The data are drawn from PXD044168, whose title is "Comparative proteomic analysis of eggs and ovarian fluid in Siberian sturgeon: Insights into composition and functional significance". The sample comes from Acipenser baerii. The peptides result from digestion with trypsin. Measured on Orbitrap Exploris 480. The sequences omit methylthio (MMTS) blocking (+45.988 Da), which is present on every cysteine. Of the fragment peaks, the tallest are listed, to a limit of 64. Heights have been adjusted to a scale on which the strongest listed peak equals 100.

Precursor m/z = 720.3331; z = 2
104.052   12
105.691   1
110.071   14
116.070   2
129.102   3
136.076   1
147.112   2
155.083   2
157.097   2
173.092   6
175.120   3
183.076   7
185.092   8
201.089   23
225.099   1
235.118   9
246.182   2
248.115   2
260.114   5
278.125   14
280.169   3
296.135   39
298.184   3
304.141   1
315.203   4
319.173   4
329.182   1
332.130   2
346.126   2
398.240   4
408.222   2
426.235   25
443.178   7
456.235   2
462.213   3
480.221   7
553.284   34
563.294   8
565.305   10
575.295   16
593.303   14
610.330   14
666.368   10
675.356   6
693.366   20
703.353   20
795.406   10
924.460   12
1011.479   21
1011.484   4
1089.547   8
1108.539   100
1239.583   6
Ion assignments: y10 = 1108.54; y5 = 553.28; b2 = 201.09; Imm-H = 110.07; y8 = 924.46; Imm-M = 104.05; y6 = 666.37; y7 = 795.41; PH internal = 235.12; PS internal = 185.09; PSEE internal = 443.18; b2-H2O = 183.08; y11 = 1239.58; a2 = 173.09; y3 = 319.17; y9 = 1011.48; y1 = 175.12; y4 = 456.24; PS-CO internal = 157.10; SEE internal = 346.13; b3 = 332.13
Plausible peptides:
1) EAMPSEELPHGSR [99%]
Mods: none; Formula: C59H94N18O22S; Precursor mass error: +0.4 ppm; Intensity explained: 51%; Bonds covered: 10 of 12; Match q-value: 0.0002; Protein: 2',3'-cyclic-nucleotide 3'-phosphodiesterase (CNP, A0AAD8FWV1)